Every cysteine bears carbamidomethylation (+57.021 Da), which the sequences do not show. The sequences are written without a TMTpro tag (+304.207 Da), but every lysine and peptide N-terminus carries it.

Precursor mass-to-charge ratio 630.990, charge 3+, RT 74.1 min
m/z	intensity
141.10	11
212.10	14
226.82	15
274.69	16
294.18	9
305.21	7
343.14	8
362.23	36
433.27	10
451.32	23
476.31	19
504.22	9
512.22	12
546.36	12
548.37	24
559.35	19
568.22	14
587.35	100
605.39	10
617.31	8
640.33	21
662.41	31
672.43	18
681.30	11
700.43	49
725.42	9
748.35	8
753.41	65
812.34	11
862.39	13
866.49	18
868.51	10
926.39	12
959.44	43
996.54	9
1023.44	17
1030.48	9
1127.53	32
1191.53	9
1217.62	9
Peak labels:
mz,ion
568.22,y4
681.30,y5
812.34,y6
926.39,y7
1023.44,y8
512.22,y8²⁺
1191.53,y10
362.23,b1
587.35,b3
700.43,b4
868.51,b6
504.22,y4-CH4SO
617.31,y5-CH4SO
748.35,y6-CH4SO
862.39,y7-CH4SO
959.44,y8-CH4SO
1030.48,y9-CH4SO
1127.53,y10-CH4SO
559.35,a3
672.43,a4
343.14,internal-PNM
305.21,intact tag
Peptide call: GPQLPAPNMLMM[Oxidation]DR
Estimated probability: 0.60
Next best: GPQLPAPNMLM[Oxidation]MDR (0.40)
Localization is not certain.
Measured neutral mass: 1889.948 Da
Likely co-fragmented peptide: YDGLIETMGGPK (3+, m/z 630.35): y1 451.32, y2 548.37, y3 605.39, b3 640.33, y4 662.41, b4 753.41, b5 866.49

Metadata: Peptides were generated by digestion with trypsin. Source instrument: Orbitrap Fusion Lumos.